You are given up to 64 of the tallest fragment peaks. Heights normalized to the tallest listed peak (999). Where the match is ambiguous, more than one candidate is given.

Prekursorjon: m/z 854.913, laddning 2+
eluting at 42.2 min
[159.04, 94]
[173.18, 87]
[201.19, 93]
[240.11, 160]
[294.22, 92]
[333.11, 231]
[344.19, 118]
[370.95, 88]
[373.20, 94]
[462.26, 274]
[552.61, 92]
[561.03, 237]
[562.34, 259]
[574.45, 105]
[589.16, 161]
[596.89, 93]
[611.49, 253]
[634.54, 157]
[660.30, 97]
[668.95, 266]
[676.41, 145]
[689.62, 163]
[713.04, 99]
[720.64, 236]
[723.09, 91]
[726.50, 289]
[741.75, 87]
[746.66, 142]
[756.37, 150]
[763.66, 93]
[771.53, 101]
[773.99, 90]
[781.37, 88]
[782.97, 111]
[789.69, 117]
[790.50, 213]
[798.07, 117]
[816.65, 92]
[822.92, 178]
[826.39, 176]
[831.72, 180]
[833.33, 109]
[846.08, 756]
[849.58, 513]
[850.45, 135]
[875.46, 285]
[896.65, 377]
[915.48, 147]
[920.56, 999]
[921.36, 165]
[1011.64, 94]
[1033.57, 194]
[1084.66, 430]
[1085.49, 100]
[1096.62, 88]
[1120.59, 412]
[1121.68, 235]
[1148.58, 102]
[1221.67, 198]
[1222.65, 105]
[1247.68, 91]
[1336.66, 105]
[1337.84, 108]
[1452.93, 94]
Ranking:
1. GSLDDTSIAC(cam)KVETGR | 0.99
Modified residues: carbamidomethylation on C10; Molecular formula: C68H117N21O28S; Backbone bonds with an ion: 13 of 15; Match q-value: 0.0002; Precursor neutral mass: 1707.811 Da
Fragment matches: 240.11 b3-H2O | 333.11 y3 | 373.20 b4 | 462.26 y4 | 589.16 b6 | 611.49 y11^2 | 668.95 y12^2 | 676.41 b7 | 689.62 y6 | 726.50 y13^2 | 771.53 b8-H2O | 782.97 y14^2 | 826.39 y15^2 | 846.08 parent-H2O^2 | 849.58 y7 | 850.45 y7 isotope | 920.56 y8 | 921.36 y8 isotope | 1033.57 y9 | 1120.59 y10 | 1121.68 y10 isotope | 1148.58 b11 | 1221.67 y11 | 1222.65 y11 isotope | 1247.68 b12 | 1336.66 y12 | 1337.84 y12 isotope

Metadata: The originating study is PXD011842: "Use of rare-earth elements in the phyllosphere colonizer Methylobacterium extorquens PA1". This sample is of Methylorubrum extorquens PA1 origin. Conditions of this sample: strain: PA1; material: bacterial cells. Digestion protease: trypsin. Spectra were recorded on Orbitrap Fusion using HCD fragmentation. Fragments were measured at unit resolution, so match them within 0.5 m/z.